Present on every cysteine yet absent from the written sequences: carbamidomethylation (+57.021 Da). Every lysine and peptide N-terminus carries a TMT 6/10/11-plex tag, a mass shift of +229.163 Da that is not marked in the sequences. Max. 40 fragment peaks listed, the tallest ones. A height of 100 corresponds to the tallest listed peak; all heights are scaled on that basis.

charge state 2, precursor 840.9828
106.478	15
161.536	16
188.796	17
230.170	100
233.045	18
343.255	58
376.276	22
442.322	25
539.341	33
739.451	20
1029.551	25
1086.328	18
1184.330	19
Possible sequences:
1) LVGEEGQSIYK (firm, 99%)
Modified residues: only the fixed ones
Elemental formula: C70[13C]8H127N15[15N]2O23
Calculated monoisotopic mass: 1679.9500 Da
Mass error: +0.6 ppm
Matched intensity: 73%
Source protein: Inhibitor of nuclear factor kappa-B kinase subunit epsilon (IKBKE, Q14164)
Protein's organism: Homo sapiens
Assignments:
* 230.170 = whole tag
* 343.255 = b1
* 376.276 = y1
* 442.322 = b2
* 539.341 = y2
* 739.451 = y4
* 1029.551 = b8

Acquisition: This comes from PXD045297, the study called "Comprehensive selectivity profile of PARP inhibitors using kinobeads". Source organism: Homo sapiens. Kinobeads competition pull-down with PARP inhibitors (olaparib, talazoparib, niraparib) in a lysate mix of human cell lines and placenta, in a 9-point dose-response with TMT quantification. The aim is to find kinase off-targets of each inhibitor. Recorded for this sample: material: lysate mix of HEK293, K-562, HepG2 cells and placenta; method: kinobeads pull-down, TMT labelled. The digest was prepared with trypsin.